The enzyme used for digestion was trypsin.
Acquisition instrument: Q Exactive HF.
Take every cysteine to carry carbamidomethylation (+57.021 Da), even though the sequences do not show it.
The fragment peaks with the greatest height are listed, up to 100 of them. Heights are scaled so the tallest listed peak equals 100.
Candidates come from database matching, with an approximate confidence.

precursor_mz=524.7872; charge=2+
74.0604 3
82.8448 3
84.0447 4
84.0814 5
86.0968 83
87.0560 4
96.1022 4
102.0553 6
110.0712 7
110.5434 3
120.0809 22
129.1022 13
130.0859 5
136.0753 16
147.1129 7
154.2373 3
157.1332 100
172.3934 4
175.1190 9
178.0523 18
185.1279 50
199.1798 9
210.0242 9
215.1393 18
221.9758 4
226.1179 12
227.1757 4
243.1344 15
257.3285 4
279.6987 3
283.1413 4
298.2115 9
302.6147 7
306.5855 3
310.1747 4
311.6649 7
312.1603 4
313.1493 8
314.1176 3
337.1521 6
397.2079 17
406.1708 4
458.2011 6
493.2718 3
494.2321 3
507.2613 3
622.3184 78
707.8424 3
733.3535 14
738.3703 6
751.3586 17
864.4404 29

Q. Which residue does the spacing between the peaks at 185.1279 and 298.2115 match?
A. The gap comes to 113.0836. The residue that fits is leucine or isoleucine (L/I), residue mass 113.0841.

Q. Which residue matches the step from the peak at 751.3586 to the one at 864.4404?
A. A difference of 113.0818 is observed; it matches leucine or isoleucine (L/I), residue mass 113.0841.

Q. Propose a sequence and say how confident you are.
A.
#1 ALLEPQSYK (confidence 99%)

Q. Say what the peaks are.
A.
  84.0447 immonium E-H2O
  84.0814 immonium K-NH3
  86.0968 immonium L/I
  102.0553 immonium E
  129.1022 y1-H2O
  130.0859 y1-NH3
  136.0753 immonium Y
  147.1129 y1
  157.1332 a2
  185.1279 b2
  199.1798 LL-CO internal
  215.1393 LE-CO internal
  226.1179 PQ internal
  227.1757 LL internal
  243.1344 LE internal
  298.2115 b3
  310.1747 y2
  311.6649 y5²⁺
  313.1493 PQS internal
  397.2079 y3
  507.2613 y4-H2O
  622.3184 y5
  733.3535 y6-H2O
  751.3586 y6
  864.4404 y7

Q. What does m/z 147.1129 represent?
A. It is y1 at m/z 147.1129: the last residue (K), charge 1+.

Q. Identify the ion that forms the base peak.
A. The signal at m/z 157.1332 is annotated a2: the first 2 residues (AL), charge 1+, minus CO.